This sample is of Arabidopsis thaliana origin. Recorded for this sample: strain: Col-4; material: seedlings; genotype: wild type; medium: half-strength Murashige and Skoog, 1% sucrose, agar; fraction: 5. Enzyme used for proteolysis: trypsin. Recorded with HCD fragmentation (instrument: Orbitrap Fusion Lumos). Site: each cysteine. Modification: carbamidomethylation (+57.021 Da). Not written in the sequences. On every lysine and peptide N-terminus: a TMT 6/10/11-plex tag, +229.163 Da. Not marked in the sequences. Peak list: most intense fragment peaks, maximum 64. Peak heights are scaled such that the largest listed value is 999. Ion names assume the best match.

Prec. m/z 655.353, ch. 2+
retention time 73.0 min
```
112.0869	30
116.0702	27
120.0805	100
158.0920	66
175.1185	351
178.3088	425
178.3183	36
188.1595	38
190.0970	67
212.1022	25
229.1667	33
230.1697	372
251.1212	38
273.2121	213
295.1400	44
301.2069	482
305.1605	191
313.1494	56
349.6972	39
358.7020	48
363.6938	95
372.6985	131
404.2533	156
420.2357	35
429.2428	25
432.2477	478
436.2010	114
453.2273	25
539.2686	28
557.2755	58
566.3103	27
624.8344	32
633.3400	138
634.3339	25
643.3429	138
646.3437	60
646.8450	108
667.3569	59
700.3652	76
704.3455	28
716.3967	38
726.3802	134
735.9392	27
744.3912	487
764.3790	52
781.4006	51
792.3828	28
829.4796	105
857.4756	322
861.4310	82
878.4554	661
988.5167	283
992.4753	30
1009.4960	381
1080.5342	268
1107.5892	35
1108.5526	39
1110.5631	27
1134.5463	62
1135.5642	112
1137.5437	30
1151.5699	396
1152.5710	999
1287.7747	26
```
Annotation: 175.1185 y1+ +R, 453.2273 y3+ +MF, 566.3103 y4+ +L, 667.3569 y5+ +T, 781.4006 y6+ +N, 878.4554 y7+ +P, 1009.4960 y8+ +M, 301.2069 b1+ +A, 432.2477 b2+ +M, 643.3429 b4+ +PN, 744.3912 b5+ +T, 857.4756 b6+ +L, 988.5167 b7+ +M, 158.0920 y1-NH3+, 305.1605 y2-NH3+, 436.2010 y3-NH3+, 764.3790 y6-NH3+, 861.4310 y7-NH3+, 992.4753 y8-NH3+, 726.3802 b5-H2O+, 273.2121 a1+, 404.2533 a2+, 716.3967 a5+, 829.4796 a6+, 646.3437 prec-H2O++, 212.1022 internal PN, 295.1400 internal PNT-H2O, 313.1494 internal PNT, 557.2755 internal PNTLM, 704.3455 internal PNTLMF, 112.0869 R-NH3 immonium, 120.0805 F immonium, 230.1697 cleaved tag
Proposed sequence: AMPNTLMFR (99%)
Explained intensity: 62%; Bonds covered: 8 of 8; Measured neutral mass: 1308.691 Da